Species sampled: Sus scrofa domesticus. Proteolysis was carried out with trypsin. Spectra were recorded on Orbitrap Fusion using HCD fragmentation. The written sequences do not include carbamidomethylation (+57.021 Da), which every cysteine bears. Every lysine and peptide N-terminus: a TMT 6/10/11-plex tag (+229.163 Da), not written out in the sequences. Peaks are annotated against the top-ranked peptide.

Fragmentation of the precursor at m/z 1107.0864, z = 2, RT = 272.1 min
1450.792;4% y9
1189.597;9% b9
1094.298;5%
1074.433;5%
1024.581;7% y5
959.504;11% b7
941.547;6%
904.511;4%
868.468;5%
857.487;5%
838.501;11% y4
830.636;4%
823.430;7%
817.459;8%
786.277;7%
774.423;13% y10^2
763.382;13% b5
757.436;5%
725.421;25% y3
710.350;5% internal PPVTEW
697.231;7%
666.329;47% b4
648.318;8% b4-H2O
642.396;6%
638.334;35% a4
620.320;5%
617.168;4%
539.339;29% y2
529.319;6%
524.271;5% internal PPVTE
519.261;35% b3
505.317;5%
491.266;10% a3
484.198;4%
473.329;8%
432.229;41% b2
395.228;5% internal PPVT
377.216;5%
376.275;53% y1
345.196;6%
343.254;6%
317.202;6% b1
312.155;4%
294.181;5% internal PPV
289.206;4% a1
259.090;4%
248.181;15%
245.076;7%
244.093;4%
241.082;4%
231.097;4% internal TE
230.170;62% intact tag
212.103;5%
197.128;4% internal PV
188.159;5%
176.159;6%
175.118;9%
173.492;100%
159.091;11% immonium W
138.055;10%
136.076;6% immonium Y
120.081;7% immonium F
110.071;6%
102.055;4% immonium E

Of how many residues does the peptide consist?
Length: 14 residues.

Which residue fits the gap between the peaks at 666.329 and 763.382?
Gap 97.053: proline (P), residue mass 97.053.

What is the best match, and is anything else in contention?
SDSFPPVTEWLWYK - firm, 99%

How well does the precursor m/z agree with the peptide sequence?
A theoretical m/z of 1107.0878 puts the error at -1.3 ppm.